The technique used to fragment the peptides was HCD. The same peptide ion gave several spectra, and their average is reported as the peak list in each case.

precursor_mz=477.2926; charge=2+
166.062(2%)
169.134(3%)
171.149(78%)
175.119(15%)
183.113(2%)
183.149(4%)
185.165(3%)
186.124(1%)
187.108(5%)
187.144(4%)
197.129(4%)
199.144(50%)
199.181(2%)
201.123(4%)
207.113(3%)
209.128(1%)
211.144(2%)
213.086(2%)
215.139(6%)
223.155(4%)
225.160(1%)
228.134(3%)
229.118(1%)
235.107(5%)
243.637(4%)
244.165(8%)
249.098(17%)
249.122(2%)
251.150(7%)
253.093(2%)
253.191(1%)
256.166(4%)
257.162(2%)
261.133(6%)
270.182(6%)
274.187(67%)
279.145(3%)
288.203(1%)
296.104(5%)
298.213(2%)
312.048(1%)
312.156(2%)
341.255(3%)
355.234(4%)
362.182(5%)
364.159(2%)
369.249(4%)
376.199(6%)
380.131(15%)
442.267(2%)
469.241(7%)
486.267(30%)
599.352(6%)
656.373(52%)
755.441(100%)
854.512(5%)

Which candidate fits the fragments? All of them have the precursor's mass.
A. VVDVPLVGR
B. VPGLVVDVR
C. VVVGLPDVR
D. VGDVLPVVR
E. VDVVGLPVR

The answer is C. A count of matched b and y ions gives 4 for A, 4 for B, 11 for C, 3 for D and 3 for E.

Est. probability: 0.99
Fragment assignments:
171.149  a2
175.119  y1
183.149  int. LP-28
199.144  b2
211.144  int. LP
213.086  int. PD
243.637  y4(2+)
256.166  int. VVG
257.162  y2-17
270.182  int. VGL
274.187  y2
298.213  b3
312.156  int. PDV
355.234  b4
369.249  int. VVGL
469.241  y4-17
486.267  y4
599.352  y5
656.373  y6
755.441  y7
854.512  y8